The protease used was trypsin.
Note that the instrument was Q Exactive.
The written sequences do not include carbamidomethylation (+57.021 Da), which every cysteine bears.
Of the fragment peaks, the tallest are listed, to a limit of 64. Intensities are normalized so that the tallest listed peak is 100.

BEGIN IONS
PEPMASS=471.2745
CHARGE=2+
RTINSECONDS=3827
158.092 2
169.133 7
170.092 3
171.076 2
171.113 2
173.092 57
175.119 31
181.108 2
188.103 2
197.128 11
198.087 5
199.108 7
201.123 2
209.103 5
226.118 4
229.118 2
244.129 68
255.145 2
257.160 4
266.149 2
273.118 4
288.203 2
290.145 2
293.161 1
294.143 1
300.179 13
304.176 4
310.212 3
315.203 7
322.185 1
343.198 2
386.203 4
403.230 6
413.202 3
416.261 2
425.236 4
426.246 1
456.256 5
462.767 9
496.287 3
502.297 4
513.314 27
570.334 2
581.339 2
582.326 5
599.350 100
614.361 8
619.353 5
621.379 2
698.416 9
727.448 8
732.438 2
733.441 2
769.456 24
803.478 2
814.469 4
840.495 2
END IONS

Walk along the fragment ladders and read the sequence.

For the precursor at m/z 471.2745 in charge state 2+, the neutral mass is 940.534 Da.

y fragments, read from the C-terminus, starting with one water and one proton (19.018):
y1 175.119: +156.101 = R
y2 290.145: +115.026 = D
y3 403.230: +113.085 = L/I
y4 502.297: +99.067 = V
y5 599.350: +97.053 = P
y6 698.416: +99.066 = V
y7 769.456: +71.040 = A
y8 840.495: +71.039 = A
Final y -> MH+: 101.05 = T

b ions in order from the N-terminus, measured from a proton (1.007):
b2 173.092: +172.085 = tentatively A + T, order unknown
b3 244.129: +71.037 = A
b4 343.198: +99.069 = V

The spectrum is assigned to TAAVPVIDR, calculated mass 940.534 Da. The masses do not tell L from I, so that choice is not read from the ladders.

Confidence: very strong
Peak identities:
mz,ion
175.119,y1
290.145,y2
403.230,y3
502.297,y4
599.350,y5
300.179,y5^2
698.416,y6
769.456,y7
840.495,y8
173.092,b2
244.129,b3
343.198,b4
158.092,y1-NH3
273.118,y2-NH3
386.203,y3-NH3
581.339,y5-H2O
582.326,y5-NH3
226.118,b3-H2O
315.203,a4
169.133,int. VP-CO
171.113,int. AV
197.128,int. VP
201.123,int. ID-CO
229.118,int. ID
310.212,int. PVI
425.236,int. PVID